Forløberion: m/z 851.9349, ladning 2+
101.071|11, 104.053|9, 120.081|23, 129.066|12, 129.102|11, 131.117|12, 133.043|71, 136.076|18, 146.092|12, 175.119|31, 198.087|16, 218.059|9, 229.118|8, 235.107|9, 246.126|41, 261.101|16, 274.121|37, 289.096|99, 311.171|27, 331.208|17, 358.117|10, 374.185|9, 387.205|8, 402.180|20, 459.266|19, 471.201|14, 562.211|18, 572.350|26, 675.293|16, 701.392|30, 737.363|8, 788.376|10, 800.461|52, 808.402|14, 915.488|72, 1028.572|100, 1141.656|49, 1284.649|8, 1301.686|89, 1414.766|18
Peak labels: {"175.119": "y1+ +R", "331.208": "y3+ +GV", "459.266": "y4+ +Q", "572.350": "y5+ +L", "701.392": "y6+ +E", "800.461": "y7+ +V", "915.488": "y8+ +D", "1028.572": "y9+ +L", "1141.656": "y10+ +I", "1301.686": "y11+ +C[Carbamidomethyl]", "1414.766": "y12+ +I", "129.066": "b2+ +AG", "289.096": "b3+ +C[Carbamidomethyl]", "402.180": "b4+ +I", "562.211": "b5+ +C[Carbamidomethyl]", "675.293": "b6+ +I", "788.376": "b7+ +L", "1284.649": "y11-NH3+", "101.071": "a2+", "261.101": "a3+", "374.185": "a4+", "218.059": "internal GC[Carbamidomethyl]", "229.118": "internal LD", "246.126": "internal C[Carbamidomethyl]I-CO", "274.121": "internal C[Carbamidomethyl]I", "387.205": "internal IC[Carbamidomethyl]I", "133.043": "imm(C(cam))"}
Hits:
1. AGC[Carbamidomethyl]IC[Carbamidomethyl]ILDVELQGVR (99%)
Modifications: carbamidomethylation on C3 and carbamidomethylation on C5; Formula: C71H123N21O23S2; Explained intensity: 83%; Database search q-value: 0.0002; Observed mass: 1701.855 Da

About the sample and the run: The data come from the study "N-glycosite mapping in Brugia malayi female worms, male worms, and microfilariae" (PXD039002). The sample was prepared from Brugia malayi. Experimental condition: material: whole worms; time: adult male; treatment: PNGase F deglycosylation in 18O water; extract: total tryptic peptides (no enrichment). The protease used was trypsin. The instrument was Q Exactive.